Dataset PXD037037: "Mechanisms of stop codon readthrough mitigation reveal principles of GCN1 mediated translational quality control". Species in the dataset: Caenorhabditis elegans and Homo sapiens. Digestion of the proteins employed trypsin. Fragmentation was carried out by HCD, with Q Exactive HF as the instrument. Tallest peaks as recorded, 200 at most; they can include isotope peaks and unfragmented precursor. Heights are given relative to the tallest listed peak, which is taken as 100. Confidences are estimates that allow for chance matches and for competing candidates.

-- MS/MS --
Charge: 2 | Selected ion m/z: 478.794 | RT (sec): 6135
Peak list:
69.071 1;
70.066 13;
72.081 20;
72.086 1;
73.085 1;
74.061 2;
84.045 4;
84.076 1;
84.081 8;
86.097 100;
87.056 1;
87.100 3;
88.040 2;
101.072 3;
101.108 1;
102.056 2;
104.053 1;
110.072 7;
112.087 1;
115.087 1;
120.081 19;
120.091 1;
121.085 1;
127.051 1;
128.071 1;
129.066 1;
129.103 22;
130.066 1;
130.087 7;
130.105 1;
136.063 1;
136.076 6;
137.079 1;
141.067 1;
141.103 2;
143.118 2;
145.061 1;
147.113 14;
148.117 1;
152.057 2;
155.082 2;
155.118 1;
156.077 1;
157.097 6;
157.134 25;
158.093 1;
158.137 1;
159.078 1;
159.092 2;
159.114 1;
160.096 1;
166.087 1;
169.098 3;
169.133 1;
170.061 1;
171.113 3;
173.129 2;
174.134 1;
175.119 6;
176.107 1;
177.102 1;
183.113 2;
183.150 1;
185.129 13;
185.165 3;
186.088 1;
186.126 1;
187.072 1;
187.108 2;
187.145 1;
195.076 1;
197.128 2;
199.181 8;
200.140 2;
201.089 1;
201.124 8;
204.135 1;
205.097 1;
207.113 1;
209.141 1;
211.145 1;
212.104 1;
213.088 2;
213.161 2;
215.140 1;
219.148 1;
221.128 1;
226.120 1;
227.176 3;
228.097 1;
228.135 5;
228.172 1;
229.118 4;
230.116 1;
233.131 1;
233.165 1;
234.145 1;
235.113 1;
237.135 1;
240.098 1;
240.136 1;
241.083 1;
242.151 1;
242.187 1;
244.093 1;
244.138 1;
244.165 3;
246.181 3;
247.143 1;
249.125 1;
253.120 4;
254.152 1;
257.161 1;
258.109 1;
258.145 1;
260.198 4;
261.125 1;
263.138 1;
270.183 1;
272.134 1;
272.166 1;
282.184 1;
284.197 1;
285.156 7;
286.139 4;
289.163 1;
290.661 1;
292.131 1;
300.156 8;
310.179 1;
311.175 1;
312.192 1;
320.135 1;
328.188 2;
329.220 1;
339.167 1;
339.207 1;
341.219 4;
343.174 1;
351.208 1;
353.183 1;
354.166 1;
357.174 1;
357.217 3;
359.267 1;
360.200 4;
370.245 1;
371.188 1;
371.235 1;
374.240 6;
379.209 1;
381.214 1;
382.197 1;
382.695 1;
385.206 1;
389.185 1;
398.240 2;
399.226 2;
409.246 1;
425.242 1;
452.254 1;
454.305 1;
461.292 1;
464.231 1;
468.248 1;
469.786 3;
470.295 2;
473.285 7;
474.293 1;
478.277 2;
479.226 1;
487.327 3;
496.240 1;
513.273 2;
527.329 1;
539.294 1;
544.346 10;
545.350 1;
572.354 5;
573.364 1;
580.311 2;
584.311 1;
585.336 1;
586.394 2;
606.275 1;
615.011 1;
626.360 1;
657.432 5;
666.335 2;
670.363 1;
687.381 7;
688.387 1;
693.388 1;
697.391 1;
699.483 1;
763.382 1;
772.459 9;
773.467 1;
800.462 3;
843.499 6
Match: LADIGLNLK (0.99)
Chemical formula: C43H77N11O13 | Calculated monoisotopic mass: 955.5702 Da | Source protein: Probable 3-hydroxyacyl-CoA dehydrogenase B0272.3 (B0272.3, P41938)
Fragment annotation:
84.081 Imm-K-NH3
86.097 Imm-L/I
87.056 Imm-N
87.100 Imm-L/I M+1
88.040 Imm-D
101.108 Imm-K
129.103 y1-H2O+
130.087 y1-NH3+
130.105 y1-H2O+ M+1
143.118 int. IG-CO
147.113 y1+
148.117 y1+ M+1
157.134 a2+
158.137 a2+ M+1
159.078 int. AD-CO
171.113 int. IG
185.129 b2+
187.072 int. AD
200.140 int. LN-CO
201.124 int. DI-CO
228.135 int. LN
229.118 int. DI
242.187 y2-H2O+
244.165 y4++
260.198 y2+
284.197 int. IGL
285.156 int. GLN
286.139 int. DIG
300.156 b3+
329.220 y6++
341.219 int. LNL
357.174 int. ADIG
357.217 y3-NH3+
374.240 y3+
398.240 int. IGLN
399.226 int. DIGL
452.254 b5-H2O+
469.786 prec-H2O++
470.295 y4-NH3+
487.327 y4+
544.346 y5+
545.350 y5+ M+1
657.432 y6+
697.391 b7+
772.459 y7+
773.467 y7+ M+1
843.499 y8+